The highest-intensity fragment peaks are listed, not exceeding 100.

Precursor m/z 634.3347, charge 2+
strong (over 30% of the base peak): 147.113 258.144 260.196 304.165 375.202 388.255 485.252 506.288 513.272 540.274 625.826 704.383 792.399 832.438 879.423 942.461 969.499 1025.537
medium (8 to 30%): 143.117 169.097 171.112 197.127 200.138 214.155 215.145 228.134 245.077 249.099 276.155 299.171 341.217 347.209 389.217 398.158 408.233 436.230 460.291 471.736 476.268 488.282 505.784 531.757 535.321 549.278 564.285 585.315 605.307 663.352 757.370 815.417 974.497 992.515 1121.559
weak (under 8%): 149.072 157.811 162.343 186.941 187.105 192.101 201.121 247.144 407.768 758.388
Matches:
  GLQHQVESLEK (0.99)
Mods: none | Chemical formula: C54H90N16O19 | Calculated monoisotopic mass: 1266.6568 Da | Cleavages seen: 9 of 10 | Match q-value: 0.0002 | Measured neutral mass: 1266.655 Da
Fragment assignments:
  143.117 a2
  147.113 y1
  171.112 b2
  200.138 QV-CO internal
  201.121 SL internal
  228.134 QV internal
  258.144 y2-H2O
  276.155 y2
  299.171 b3
  408.233 a4
  436.230 b4
  476.268 y4
  485.252 y8(2+)
  540.274 y9-H2O(2+)
  549.278 y9(2+)
  564.285 b5
  605.307 y5
  625.826 parent-NH3(2+)
  663.352 b6
  704.383 y6
  792.399 b7
  815.417 y7-NH3
  832.438 y7
  879.423 b8
  969.499 y8
  974.497 b9-H2O
  992.515 b9
  1121.559 b10

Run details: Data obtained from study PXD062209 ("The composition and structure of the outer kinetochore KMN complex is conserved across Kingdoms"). The sample originates from Arabidopsis thaliana. Affinity purification coupled to mass spectrometry in Arabidopsis cell suspension cultures was used to define the composition of the outer kinetochore KMN complex in plants. DSN1, CSM1 (N- and C-terminal GSrhino fusions) and KNL1 (N-terminal fusion) served as baits, each purified in triplicate. Interactors were filtered against a large control AP-MS dataset of non-related baits. Sample details: material: cell suspension culture; extract: GSrhino affinity purification, on-bead digest. Peptides were generated by digestion with trypsin. Acquisition instrument: Q Exactive.